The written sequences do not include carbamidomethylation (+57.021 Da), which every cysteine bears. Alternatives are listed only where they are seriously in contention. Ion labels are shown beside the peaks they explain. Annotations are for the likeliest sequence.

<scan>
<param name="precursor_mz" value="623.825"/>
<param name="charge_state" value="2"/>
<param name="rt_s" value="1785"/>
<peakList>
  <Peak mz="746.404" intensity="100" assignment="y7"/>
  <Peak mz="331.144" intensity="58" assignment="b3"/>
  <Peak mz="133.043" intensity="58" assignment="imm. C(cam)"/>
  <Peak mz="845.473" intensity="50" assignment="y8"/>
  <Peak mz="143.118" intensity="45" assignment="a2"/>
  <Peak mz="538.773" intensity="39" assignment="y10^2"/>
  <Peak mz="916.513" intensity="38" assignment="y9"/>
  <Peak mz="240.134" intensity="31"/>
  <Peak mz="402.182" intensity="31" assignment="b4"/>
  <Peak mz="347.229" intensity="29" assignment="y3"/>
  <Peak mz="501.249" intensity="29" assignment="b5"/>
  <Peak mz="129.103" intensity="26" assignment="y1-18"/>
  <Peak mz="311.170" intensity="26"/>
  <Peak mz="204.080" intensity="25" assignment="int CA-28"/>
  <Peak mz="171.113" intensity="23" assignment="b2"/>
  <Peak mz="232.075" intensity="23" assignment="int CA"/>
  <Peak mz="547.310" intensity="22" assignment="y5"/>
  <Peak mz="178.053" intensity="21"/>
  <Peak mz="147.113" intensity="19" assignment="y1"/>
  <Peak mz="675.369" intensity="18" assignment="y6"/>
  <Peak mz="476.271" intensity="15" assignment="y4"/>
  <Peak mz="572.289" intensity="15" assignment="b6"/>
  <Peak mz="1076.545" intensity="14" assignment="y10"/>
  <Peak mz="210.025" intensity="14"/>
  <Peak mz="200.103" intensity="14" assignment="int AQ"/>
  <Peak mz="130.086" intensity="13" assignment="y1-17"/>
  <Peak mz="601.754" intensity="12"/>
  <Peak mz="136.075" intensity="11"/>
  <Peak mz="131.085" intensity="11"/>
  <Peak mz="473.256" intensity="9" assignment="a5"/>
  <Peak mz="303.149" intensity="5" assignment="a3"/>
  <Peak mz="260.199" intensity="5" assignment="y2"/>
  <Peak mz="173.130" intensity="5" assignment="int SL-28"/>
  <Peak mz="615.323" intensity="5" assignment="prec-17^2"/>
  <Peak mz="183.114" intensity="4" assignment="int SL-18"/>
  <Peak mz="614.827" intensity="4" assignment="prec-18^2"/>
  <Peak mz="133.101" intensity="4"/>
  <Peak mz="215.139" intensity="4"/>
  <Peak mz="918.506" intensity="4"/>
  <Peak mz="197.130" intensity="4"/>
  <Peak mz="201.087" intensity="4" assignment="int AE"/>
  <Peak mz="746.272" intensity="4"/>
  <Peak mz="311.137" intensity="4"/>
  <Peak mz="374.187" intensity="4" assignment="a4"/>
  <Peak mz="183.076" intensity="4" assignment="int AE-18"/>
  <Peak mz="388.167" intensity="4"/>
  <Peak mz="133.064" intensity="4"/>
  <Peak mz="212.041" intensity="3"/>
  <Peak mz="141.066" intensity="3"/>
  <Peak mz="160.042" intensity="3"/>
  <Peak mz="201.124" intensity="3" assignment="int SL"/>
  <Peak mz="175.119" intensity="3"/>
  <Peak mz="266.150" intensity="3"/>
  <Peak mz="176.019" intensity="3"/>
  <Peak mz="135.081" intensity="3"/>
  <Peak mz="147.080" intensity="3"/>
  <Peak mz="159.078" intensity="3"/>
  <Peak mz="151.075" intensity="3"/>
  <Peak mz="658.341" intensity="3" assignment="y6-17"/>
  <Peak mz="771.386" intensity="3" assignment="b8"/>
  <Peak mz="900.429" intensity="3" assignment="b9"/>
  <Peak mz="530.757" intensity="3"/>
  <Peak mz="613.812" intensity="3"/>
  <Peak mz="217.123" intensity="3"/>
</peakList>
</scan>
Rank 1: GLCAVAQAESLK - confident, 99%
Modified residues: only the fixed ones | Theoretical neutral mass: 1245.6387 Da | Protein match: Small ribosomal subunit protein uS3 (rps3, P90526) | Protein positions: 98-109 | Species: Dictyostelium discoideum | Precursor neutral mass: 1245.635 Da

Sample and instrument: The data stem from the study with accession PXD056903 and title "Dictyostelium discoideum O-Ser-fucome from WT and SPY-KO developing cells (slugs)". The sample under study is from Dictyostelium discoideum. The sample: strain: AX3; genotype: wild type; treatment: immunoprecipitation with anti-O-Ser-fucose antibody; extract: anti-FOS immunoprecipitate. Enzymatic digestion was performed using trypsin. Acquired on Q Exactive Plus with HCD.